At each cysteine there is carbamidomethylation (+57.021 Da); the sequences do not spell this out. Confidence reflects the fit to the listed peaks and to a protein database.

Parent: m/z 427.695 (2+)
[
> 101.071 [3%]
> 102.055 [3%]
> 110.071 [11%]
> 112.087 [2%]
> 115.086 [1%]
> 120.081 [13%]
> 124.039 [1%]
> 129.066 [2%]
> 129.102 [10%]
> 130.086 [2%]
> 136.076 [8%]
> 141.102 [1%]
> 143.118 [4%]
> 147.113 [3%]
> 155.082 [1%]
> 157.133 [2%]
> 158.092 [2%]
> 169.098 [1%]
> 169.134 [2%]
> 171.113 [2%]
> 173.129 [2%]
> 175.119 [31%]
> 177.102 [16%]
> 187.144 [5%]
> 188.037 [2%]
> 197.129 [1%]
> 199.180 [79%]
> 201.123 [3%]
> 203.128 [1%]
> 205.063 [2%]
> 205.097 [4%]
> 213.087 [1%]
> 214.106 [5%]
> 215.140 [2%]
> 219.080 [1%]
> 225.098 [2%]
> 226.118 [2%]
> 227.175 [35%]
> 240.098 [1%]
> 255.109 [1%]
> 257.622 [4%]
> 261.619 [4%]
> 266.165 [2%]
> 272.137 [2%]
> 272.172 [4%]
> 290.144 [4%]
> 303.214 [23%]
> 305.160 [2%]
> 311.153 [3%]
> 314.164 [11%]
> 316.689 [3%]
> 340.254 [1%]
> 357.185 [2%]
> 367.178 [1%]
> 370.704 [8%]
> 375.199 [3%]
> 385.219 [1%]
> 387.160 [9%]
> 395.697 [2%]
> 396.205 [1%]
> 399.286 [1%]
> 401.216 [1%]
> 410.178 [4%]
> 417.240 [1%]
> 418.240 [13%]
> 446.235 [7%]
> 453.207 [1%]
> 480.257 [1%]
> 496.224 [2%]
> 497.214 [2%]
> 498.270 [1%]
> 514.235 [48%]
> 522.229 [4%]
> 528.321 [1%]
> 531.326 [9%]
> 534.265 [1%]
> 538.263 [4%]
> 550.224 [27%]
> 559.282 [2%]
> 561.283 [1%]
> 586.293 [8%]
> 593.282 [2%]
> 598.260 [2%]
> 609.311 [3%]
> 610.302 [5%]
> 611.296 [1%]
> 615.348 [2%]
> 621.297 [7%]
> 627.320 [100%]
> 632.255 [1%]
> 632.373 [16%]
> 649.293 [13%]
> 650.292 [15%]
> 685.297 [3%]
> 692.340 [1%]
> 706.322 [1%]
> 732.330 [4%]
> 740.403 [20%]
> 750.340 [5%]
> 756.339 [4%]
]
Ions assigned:
102.055  imm. E
112.087  imm. R-NH3
120.081  imm. F
158.092  y1-NH3
175.119  y1
177.102  a2
205.097  b2
357.185  y3-H2O
375.199  y3
395.697  prec-CH4SO(2+)
446.235  y4
586.293  y6-CH4SO
650.292  y6
Proposed sequence: GFGM[Oxidation]AAER
Chance of being right: 90%
Other contenders: n/a
Modifications: oxidation on M4
Formula: C35H55N11O12S
Monoisotopic mass: 853.3752 Da
Explained intensity: 15%
Cleavages seen: 4 of 7
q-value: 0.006
Precursor neutral mass: 853.375 Da
Residues whose order the peaks leave open: G1-F2, G3-M4, A6-E7
Likely also present: DRDYVTIDKR, charge 3, m/z 427.56; its peaks: b2 272.137, y2 303.214, b3 387.160, y3 418.240, y4 531.326, b4 550.224, y5 632.373, b5 649.293, b6 750.340

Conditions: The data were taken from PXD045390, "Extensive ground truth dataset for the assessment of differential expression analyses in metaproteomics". Protein cleavage by trypsin. Fragmentation: HCD; instrument: Orbitrap Exploris 480.